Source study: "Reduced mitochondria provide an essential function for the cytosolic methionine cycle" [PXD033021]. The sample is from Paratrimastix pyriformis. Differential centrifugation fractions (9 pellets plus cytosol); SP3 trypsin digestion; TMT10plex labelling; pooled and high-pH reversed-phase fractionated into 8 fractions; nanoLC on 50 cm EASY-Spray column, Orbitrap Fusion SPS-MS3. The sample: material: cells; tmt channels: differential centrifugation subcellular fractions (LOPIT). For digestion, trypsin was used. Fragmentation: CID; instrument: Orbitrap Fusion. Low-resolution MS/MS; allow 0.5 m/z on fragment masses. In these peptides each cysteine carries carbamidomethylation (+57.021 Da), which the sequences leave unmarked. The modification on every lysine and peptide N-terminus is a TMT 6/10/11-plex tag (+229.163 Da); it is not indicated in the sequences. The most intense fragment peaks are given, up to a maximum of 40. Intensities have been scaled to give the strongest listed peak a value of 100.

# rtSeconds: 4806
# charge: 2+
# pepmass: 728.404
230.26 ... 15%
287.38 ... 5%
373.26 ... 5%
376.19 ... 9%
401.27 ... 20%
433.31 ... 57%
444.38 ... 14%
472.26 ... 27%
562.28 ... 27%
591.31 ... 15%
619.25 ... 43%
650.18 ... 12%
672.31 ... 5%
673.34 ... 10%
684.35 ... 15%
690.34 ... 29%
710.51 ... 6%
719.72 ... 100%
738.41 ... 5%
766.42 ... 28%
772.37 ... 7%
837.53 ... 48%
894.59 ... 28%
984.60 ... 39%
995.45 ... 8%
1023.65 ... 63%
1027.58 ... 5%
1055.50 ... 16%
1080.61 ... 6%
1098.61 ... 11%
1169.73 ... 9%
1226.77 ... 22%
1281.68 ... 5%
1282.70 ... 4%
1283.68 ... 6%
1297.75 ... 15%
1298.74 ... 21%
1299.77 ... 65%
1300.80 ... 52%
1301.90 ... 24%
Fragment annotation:
376.19	y1 +K
433.31	y2 +G
562.28	y3 +E
690.34	y4 +Q
837.53	y5 +F
984.60	y6 +F
1055.50	y7 +A
1169.73	y8 +N
287.38	b1 +G
401.27	b2 +N
472.26	b3 +A
619.25	b4 +F
766.42	b5 +F
894.59	b6 +Q
1023.65	b7 +E
1080.61	b8 +G
672.31	y4-18
673.34	y4-17
373.26	a2
444.38	a3
591.31	a4
738.41	a5
995.45	a7
719.72	parent-18(2+)
Possible peptides:
#1 GNAFFQEGK (0.99)
Mods: only the fixed ones | Calculated mass: 1454.7924 Da | Intensity explained: 68% | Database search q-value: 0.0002 | Protein: Hsp70-Hsp90 organizing protein 2 (PAPYR_10873, A0ABQ8U510) | Species: Paratrimastix pyriformis | Order not shown by the fragments: none